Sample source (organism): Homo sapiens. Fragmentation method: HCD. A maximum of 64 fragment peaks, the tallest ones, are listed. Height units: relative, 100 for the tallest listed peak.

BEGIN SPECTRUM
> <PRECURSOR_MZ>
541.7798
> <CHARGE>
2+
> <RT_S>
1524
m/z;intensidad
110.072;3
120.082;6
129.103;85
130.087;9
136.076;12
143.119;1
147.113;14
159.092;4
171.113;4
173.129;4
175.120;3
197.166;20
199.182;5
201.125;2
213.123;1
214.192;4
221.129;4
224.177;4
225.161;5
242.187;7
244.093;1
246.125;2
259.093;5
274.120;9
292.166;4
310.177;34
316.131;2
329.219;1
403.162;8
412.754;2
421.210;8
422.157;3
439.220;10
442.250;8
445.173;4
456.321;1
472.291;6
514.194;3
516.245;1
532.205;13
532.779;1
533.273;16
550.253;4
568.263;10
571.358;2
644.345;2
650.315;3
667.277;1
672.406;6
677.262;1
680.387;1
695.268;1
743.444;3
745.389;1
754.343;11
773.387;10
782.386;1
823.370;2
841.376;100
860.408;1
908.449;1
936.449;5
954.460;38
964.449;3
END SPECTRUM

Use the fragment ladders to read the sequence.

The uncharged mass of the precursor at m/z 541.7798 (2+) is 1081.545 Da.

Series: y; read from: C-terminus; start: water plus a proton (19.018):
y1 147.113: +128.095 = K
y2 310.177: +163.064 = Y
y3 439.220: +129.043 = E
y4 568.263: +129.043 = E
y5 754.343: +186.080 = W
y6 841.376: +87.033 = S
y7 954.460: +113.084 = L/I
Delta (MH+ - last y): 128.09 = K

b ladder (N-terminus first), start = proton (1.007):
b2 242.187: +241.180 = tentatively K + L/I, order unknown
b3 329.219: +87.032 = S
b5 644.345: +315.126 = tentatively E + W, order unknown
b6 773.387: +129.042 = E
b7 936.449: +163.062 = Y
Delta mass, final b ion to full peptide (MH+ minus water): 128.09 = K

The matched sequence, KISWEEYK, has a theoretical mass of 1081.544 Da. Caveat: nothing in these steps tells L from I.

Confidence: near certain, 99%
Fragment annotation: 129.103 -> y(1)-H2O, 130.087 -> y(1)-NH3, 136.076 -> Y immonium, 147.113 -> y(1), 159.092 -> W immonium, 173.129 -> int. IS-CO, 201.125 -> int. IS, 214.192 -> a(2), 224.177 -> b(2)-H2O, 225.161 -> b(2)-NH3, 242.187 -> b(2), 246.125 -> int. SW-CO, 259.093 -> int. EE, 274.120 -> int. SW, 292.166 -> y(2)-H2O, 310.177 -> y(2), 316.131 -> int. WE, 329.219 -> b(3), 403.162 -> int. SWE, 421.210 -> y(3)-H2O, 422.157 -> int. EEY, 439.220 -> y(3), 445.173 -> int. WEE, 516.245 -> int. ISWE, 532.205 -> int. SWEE, 532.779 -> p-H2O 2+, 533.273 -> p-NH3 2+, 550.253 -> y(4)-H2O, 568.263 -> y(4), 644.345 -> b(5), 745.389 -> a(6), 754.343 -> y(5), 773.387 -> b(6), 823.370 -> y(6)-H2O, 841.376 -> y(6), 908.449 -> a(7), 936.449 -> b(7), 954.460 -> y(7)